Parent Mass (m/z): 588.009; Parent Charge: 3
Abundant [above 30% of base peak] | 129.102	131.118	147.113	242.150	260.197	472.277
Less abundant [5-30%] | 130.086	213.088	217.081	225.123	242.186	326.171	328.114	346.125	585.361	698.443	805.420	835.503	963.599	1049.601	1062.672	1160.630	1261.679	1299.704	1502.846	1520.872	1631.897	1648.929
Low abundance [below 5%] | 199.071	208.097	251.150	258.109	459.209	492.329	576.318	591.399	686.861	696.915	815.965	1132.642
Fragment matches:
- y1, 147.113
- y2, 260.197
- y4, 472.277
- y5, 585.361
- y6, 698.443
- y7, 835.503
- y8, 963.599
- y9, 1062.672
- y13, 1520.872
- y14, 1648.929
- b2, 242.150
- y1-H2O, 129.102
- y1-NH3, 130.086
- y2-H2O, 242.186
- y14-NH3, 1631.897
- y14-H2O^2, 815.965
- b2-NH3, 225.123
- b10-NH3, 1160.630
- int(ES-H2O), 199.071
- int(PD), 213.088
- int(ES), 217.081
- int(HL), 251.150
- int(QE), 258.109
- int(LPD), 326.171
- int(ESE-H2O), 328.114
- int(ESE), 346.125
- int(ESEI), 459.209
- int(KHLL), 492.329
Matches:
1. IQESEIVKHLLPDIK	0.99
Formula: C80H136N20O24; Calculated monoisotopic mass: 1761.0036 Da; Matched intensity: 82%; Cleavages seen: 10 of 14; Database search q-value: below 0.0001; Source protein: Small ribosomal subunit protein uS5 (rps5p, A0A060HQ02); Protein positions: 42-56; Residues whose order the peaks leave open: E3-I6, P12-D13

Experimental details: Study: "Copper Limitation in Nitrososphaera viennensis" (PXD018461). The analysed material came from Nitrososphaera viennensis EN76. Sample conditions: strain: EN76; material: cells; treatment: copper limitation (TETA chelator); time: 13 days; extract: TRIzol protein extract. The protease used was trypsin. The spectra were recorded on Q Exactive Plus. Processing: isotope clusters collapsed and converted to charge 1; other peaks left as measured.